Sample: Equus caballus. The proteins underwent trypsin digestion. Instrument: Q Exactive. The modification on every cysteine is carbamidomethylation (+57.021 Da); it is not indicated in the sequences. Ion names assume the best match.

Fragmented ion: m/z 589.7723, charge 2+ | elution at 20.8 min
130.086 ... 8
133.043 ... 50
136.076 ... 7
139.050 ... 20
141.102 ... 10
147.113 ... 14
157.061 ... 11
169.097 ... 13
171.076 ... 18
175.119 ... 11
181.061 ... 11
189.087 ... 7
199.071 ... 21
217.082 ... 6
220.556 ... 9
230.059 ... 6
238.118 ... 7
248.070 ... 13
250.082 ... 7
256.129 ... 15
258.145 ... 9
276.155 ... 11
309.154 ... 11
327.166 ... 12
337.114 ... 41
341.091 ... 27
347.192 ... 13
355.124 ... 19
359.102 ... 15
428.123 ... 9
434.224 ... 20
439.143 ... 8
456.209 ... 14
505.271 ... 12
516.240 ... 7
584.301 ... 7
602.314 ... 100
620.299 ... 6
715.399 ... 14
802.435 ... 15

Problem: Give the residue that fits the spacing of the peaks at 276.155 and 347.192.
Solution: The gap amounts to 71.037; the matching residue is alanine (A) at residue mass 71.037.

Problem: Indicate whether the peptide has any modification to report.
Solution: Negative.

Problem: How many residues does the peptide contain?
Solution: It contains 11 residues.

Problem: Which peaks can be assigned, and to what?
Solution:
- 130.086: y1-NH3
- 133.043: imm. C(cam)
- 141.102: int PA-CO
- 147.113: y1
- 169.097: int PA
- 189.087: a2
- 199.071: b2-H2O
- 217.082: b2
- 230.059: int SC-H2O
- 238.118: int PAS-H2O
- 248.070: int SC
- 256.129: int PAS
- 258.145: y2-H2O
- 276.155: y2
- 327.166: int PASA
- 347.192: y3
- 359.102: b3-H2O
- 434.224: y4
- 456.209: int PASAE
- 516.240: y10-H2O(2+)
- 584.301: y6-H2O
- 602.314: y6
- 715.399: y7
- 802.435: y8

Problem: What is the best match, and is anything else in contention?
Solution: ESCSLPASAEK
Estimated probability: 0.99

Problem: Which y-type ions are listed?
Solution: y1, y2, y3, y4, y6, y7 and y8.

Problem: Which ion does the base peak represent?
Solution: m/z 602.314: y6, the last 6 residues (PASAEK), charge 1+.

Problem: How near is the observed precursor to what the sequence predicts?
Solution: Computed m/z 589.7715, giving +1.3 ppm error.

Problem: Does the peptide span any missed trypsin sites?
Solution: None.